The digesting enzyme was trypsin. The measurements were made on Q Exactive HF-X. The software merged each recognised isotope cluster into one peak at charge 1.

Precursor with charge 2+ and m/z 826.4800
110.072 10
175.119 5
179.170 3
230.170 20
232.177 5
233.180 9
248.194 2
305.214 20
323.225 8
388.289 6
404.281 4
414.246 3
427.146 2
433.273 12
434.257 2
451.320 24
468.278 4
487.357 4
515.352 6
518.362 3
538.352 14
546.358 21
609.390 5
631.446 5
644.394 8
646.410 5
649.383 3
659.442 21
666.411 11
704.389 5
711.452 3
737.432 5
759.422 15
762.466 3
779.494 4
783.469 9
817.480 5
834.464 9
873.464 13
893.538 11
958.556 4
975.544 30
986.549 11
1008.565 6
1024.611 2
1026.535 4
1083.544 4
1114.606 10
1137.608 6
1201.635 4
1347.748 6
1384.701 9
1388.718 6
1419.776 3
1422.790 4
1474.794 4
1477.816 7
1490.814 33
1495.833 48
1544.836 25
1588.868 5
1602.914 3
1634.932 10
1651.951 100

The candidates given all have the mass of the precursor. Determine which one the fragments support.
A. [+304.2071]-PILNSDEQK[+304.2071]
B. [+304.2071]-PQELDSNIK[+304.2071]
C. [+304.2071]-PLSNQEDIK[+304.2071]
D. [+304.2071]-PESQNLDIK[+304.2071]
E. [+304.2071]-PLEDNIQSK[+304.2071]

Answer: E ([+304.2071]-PLEDNIQSK[+304.2071]). Ion types: b and y; matched: 4 for A, 2 for B, 4 for C, 2 for D and 14 for E.

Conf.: very high, 99%
Fragment ions: [(305.214, "cleaved tag"), (451.320, "y1"), (487.357, "a2"), (515.352, "b2"), (538.352, "y2"), (644.394, "b3"), (649.383, "y3-NH3"), (666.411, "y3"), (759.422, "b4"), (762.466, "y4-NH3"), (779.494, "y4"), (817.480, "p-H2O 2+"), (873.464, "b5"), (893.538, "y5"), (958.556, "a6"), (986.549, "b6"), (1008.565, "y6"), (1114.606, "b7"), (1137.608, "y7"), (1201.635, "b8"), (1651.951, "p")]